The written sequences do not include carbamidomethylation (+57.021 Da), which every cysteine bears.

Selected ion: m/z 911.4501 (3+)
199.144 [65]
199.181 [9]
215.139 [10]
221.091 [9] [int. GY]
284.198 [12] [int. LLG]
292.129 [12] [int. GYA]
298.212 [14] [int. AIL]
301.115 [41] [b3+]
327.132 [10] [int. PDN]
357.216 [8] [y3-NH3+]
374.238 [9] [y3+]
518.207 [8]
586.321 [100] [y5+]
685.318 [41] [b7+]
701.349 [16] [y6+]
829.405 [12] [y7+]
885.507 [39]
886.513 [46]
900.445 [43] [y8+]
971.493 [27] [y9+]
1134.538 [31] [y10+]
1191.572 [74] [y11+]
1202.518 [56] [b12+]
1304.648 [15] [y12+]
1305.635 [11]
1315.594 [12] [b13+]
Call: NGEVDAVTTDEAILLGYAAQDPDNLK [99%]
Formula: C117H186N30O45; Calculated monoisotopic mass: 2731.3188 Da; Explained intensity: 74%; Backbone bonds with an ion: 13 of 25; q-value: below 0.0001; Neutral mass: 2731.328 Da

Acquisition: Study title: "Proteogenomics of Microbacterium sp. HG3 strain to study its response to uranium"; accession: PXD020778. Sample: Microbacterium sp. Sample conditions: strain: HG3. Proteins were subjected to digestion with trypsin. Analysis was carried out on Q Exactive HF.